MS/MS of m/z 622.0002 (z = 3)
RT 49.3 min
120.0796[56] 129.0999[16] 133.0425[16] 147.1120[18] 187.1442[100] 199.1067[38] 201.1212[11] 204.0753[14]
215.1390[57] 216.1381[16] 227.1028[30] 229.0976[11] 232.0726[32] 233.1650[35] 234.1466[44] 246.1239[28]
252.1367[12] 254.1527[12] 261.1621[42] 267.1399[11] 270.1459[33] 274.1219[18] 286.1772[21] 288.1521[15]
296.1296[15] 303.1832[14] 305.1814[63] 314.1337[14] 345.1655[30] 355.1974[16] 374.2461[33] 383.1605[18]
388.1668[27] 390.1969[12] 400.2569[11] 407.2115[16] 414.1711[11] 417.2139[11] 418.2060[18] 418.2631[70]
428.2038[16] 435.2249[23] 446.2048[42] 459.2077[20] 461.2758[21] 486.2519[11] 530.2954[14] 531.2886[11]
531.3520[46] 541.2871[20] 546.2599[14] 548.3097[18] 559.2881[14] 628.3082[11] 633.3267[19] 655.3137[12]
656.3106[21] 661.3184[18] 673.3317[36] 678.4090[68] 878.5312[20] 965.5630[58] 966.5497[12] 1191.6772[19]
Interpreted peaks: [(120.08, "Imm-F"), (133.04, "Imm-C(cam)"), (147.11, "y_1"), (187.14, "a_2"), (199.11, "int(PE-CO)"), (201.12, "y_4-NH3^2"), (215.14, "b_2"), (216.14, "y_2-H2O"), (227.10, "int(PE)"), (232.07, "int(AC[Carbamidomethyl])"), (234.15, "y_2"), (246.12, "int(C[Carbamidomethyl]L-CO)"), (274.12, "int(C[Carbamidomethyl]L)"), (286.18, "b_3"), (288.15, "y_3-NH3"), (305.18, "y_3"), (314.13, "int(PES)"), (388.17, "int(C[Carbamidomethyl]LN)"), (400.26, "y_4-H2O"), (418.26, "y_4"), (435.22, "int(SSLF)"), (446.20, "b_4"), (461.28, "int(SLFI)"), (531.35, "y_5"), (541.29, "b_5-H2O"), (559.29, "b_5"), (655.31, "b_6-H2O"), (656.31, "b_6-NH3"), (661.32, "int(PESSLF)"), (673.33, "b_6"), (678.41, "y_6"), (878.53, "y_8"), (965.56, "y_9"), (1191.68, "y_11")]
Putative IDs:
1) TLAC[Carbamidomethyl]LNPESSLFIIASK: near certain
PTMs: carbamidomethylation on C4 | Calculated mass: 1862.9812 Da | Bonds covered: 13 of 16 | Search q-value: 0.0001 | Organism: Oryctolagus cuniculus | Neutral mass: 1862.979 Da | Residues the ladder does not order: T1-L2, P7-E8, S10-L11

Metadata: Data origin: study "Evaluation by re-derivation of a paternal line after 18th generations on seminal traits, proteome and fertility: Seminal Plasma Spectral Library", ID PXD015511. Organism of origin: Oryctolagus cuniculus. Sample details: strain: paternal line R; material: seminal plasma; extract: 1D SDS-PAGE gel slices, in-gel trypsin digest. enzyme=trypsin. Run on TripleTOF 5600.